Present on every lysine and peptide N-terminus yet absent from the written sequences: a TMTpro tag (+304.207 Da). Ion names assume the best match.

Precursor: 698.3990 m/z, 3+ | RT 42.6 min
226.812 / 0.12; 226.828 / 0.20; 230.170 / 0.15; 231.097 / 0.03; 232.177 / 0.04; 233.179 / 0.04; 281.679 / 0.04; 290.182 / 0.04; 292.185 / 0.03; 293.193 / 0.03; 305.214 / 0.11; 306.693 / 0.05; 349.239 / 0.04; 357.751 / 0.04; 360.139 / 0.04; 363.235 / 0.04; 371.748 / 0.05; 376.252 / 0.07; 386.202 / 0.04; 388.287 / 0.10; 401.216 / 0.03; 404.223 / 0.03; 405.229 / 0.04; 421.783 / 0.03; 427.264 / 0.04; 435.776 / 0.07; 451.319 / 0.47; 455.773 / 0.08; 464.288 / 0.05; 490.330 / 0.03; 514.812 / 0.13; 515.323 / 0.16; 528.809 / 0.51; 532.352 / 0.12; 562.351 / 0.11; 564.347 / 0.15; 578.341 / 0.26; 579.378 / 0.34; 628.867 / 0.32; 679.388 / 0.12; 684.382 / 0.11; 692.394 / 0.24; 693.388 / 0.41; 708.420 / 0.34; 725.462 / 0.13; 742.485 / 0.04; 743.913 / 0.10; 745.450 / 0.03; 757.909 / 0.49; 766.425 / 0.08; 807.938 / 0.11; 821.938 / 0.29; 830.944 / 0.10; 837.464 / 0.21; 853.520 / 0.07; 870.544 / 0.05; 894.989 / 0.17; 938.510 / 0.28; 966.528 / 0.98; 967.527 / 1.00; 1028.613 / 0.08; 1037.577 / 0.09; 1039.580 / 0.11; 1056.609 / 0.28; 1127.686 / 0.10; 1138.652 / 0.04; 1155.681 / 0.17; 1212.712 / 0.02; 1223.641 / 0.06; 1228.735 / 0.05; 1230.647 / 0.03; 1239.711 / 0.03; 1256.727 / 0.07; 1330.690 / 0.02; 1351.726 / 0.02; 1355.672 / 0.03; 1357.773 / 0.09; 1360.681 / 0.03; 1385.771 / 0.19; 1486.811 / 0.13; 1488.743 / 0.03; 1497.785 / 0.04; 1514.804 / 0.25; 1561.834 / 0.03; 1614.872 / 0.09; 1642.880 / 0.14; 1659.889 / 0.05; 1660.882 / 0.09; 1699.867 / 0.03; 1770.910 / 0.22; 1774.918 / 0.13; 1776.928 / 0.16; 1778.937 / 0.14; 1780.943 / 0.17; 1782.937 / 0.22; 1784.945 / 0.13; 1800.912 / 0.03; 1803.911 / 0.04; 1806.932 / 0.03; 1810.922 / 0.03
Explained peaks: 231.097 (int TE) | 281.679 (y2-NH3++) | 305.214 (tag ion) | 306.693 (b3-NH3++) | 360.139 (int TEE) | 363.235 (b4-NH3++) | 371.748 (b4++) | 376.252 (b1+) | 427.264 (b5-NH3++) | 435.776 (b5++) | 451.319 (y1+) | 455.773 (b6-NH3++) | 464.288 (b6++) | 515.323 (b2-NH3+) | 528.809 (b7++) | 532.352 (b2+) | 562.351 (y2-NH3+) | 578.341 (b8++) | 579.378 (y2+) | 628.867 (b9++) | 684.382 (b10-H2O++) | 692.394 (parent-H2O+++) | 693.388 (b10++) | 708.420 (y3+) | 725.462 (b4-NH3+) | 742.485 (b4+) | 757.909 (b11++) | 821.938 (b12++) | 837.464 (y4+) | 853.520 (b5-NH3+) | 870.544 (b5+) | 938.510 (y5+) | 1028.613 (a7+) | 1037.577 (y6+) | 1039.580 (b7-NH3+) | 1056.609 (b7+) | 1127.686 (a8+) | 1138.652 (b8-NH3+) | 1155.681 (b8+) | 1223.641 (y8+) | 1228.735 (a9+) | 1239.711 (b9-NH3+) | 1256.727 (b9+) | 1357.773 (a10+) | 1385.771 (b10+) | 1486.811 (a11+) | 1497.785 (b11-NH3+) | 1514.804 (b11+) | 1561.834 (y11+) | 1614.872 (a12+) | 1642.880 (b12+)
Candidates, best first:
  ARPIQGEVTEEQK (confidence 99%)
Molecular formula: C78[13C]14H155N21[15N]4O29 | Calculated mass: 2092.1774 Da | Error: -1.0 ppm | Backbone bonds with an ion: 11 of 12 | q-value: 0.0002 | Species: Bdellovibrio bacteriovorus | Neutral mass: 2092.175 Da | Order not shown by the fragments: P3-I4

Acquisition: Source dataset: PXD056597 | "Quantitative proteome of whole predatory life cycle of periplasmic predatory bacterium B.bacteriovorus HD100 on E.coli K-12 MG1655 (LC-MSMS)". Sample species: Bdellovibrio bacteriovorus HD100. Conditions of this sample: strain: HD100 and K-12 MG1655; material: cell pellet; genotype: wild type; medium: Ca/HEPES buffer. Protein digestion was performed with trypsin. The instrument in this experiment was Orbitrap Fusion Lumos.